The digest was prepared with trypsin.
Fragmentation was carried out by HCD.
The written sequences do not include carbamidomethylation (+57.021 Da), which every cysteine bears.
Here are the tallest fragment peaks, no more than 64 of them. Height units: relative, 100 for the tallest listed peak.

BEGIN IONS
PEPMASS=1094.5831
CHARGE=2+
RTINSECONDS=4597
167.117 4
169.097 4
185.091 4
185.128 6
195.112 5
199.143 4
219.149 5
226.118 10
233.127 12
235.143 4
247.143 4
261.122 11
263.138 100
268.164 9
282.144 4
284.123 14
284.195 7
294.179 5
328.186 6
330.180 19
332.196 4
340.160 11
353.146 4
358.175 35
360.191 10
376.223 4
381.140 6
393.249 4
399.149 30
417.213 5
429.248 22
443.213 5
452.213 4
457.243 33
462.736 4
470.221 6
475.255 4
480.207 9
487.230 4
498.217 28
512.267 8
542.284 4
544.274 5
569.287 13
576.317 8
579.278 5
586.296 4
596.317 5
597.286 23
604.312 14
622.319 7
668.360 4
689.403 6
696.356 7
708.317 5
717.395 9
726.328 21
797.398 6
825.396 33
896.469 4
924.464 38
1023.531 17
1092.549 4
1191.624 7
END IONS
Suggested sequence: VPGEDVVEVVVSPPYVFLPF [strong, 90%]
Elemental formula: C107H158N20O29; Precursor error: +0.6 ppm; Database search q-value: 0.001; Observed mass: 2187.152 Da; Cleavage: one end was not made by the enzyme; Residues the ladder does not order: V1-D5, V11-F17, P19-F20
Labelled peaks:
y2+ 263.138
int. SPP 282.144
int. PGE 284.123
int. VVE 328.186
int. PPY 358.175
int. PYV 360.191
y3+ 376.223
int. PGED 399.149
int. EDVV 443.213
int. PPYV 457.243
a5+ 470.221
b5-H2O+ 480.207
b5+ 498.217
a6+ 569.287
b6-H2O+ 579.278
b6+ 597.286
int. PPYVF 604.312
a7+ 668.360
b7+ 696.356
int. PPYVFL 717.395
a8+ 797.398
b8+ 825.396
a9+ 896.469
b9+ 924.464
b10+ 1023.531
b12-H2O+ 1191.624